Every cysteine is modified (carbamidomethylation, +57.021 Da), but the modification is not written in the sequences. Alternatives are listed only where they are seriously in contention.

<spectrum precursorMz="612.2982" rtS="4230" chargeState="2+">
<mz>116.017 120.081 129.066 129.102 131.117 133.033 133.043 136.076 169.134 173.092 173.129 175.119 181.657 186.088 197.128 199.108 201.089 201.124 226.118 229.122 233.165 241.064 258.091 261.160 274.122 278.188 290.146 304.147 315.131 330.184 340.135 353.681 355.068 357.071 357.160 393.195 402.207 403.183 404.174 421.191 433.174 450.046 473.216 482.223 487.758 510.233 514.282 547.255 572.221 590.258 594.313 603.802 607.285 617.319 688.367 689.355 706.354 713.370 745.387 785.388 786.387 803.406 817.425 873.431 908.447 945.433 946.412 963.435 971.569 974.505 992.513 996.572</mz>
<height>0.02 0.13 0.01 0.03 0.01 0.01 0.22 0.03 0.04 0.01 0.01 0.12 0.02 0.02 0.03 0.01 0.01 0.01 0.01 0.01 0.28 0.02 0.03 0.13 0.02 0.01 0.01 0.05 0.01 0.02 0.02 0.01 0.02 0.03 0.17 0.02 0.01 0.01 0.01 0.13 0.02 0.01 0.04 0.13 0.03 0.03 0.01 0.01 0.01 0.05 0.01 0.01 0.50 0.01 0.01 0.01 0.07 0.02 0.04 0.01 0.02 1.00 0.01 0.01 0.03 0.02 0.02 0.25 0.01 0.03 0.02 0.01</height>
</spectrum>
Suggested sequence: FLCPVPGYDR
Conf.: secure, 99%
Elemental formula: C56H82N14O15S | Calculated mass: 1222.5805 Da | Matched intensity: 84% | Protein match: Aspartate aminotransferase (Rv3722c, O69689) | Observed mass: 1222.582 Da | Order taken from the database: F1-L2, G7-Y8
Matched peaks: 803.406 y7 | 607.285 y5 | 233.165 a2 | 963.435 y8 | 133.043 imm C(cam) | 357.160 int. CPV | 482.223 y8^2 | 421.191 b3 | 120.081 imm F | 261.160 b2 | 175.119 y1 | 706.354 y6 | 590.258 y5-NH3 | 304.147 y5^2 | 473.216 y8-H2O^2 | 169.134 int. PV-CO | 197.128 int. PV | 258.091 int. CP | 510.233 y4 | 136.076 imm Y | 946.412 y8-NH3 | 274.122 int. LC | 433.174 int. PGYD | 393.195 a3 | 786.387 y7-NH3 | 945.433 y8-H2O | 402.207 y7^2 | 290.146 y2 | 353.681 y6^2 | 617.319 b5 | 403.183 b3-H2O

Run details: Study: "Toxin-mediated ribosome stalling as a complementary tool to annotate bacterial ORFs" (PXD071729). The sample is from Mycobacterium tuberculosis H37Rv. The protease here was trypsin. Instrument = Orbitrap Eclipse.